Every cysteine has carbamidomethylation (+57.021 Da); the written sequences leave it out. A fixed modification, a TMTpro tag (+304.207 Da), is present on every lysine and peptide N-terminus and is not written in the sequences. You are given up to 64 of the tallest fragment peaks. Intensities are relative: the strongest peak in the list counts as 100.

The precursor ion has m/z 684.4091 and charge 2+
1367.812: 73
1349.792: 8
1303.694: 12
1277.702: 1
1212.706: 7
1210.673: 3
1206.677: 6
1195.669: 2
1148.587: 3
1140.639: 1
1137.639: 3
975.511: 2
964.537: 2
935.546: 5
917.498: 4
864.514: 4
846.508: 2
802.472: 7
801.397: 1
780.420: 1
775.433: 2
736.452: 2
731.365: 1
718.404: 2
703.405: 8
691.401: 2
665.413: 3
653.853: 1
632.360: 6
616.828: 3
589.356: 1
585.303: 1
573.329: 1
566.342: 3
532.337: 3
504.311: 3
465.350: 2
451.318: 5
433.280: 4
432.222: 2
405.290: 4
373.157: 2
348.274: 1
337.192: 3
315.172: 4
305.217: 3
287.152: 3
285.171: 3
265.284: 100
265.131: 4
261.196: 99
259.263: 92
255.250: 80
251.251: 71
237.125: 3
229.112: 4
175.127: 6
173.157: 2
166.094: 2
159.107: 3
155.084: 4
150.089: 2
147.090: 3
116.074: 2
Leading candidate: QAQAVDK
Match probability: 90%
Modified residues: only the fixed ones | Formula: C47[13C]14H104N12[15N]4O18 | Calculated monoisotopic mass: 1366.8066 Da | Intensity explained: 18% | Cleavages seen: 6 of 6 | Observed mass: 1366.804 Da | Order taken from the database: none
Labelled peaks: 451.32 y1+, 504.31 b2+, 566.34 y2+, 632.36 b3+, 665.41 y3+, 703.41 b4+, 736.45 y4+, 802.47 b5+, 846.51 y5-H2O+, 864.51 y5+, 917.50 b6+, 935.55 y6+, 1367.81 p+

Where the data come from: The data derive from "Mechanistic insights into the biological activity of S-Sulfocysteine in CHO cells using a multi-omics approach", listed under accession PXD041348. Species sampled: Cricetulus griseus. The sample: run type: fraction series; strain: CHO-K1 GS; material: cells; extract: tryptic peptides, high pH reversed-phase fraction; fraction: fraction 2. The proteins were cleaved with trypsin. For these measurements the instrument was timsTOF Pro.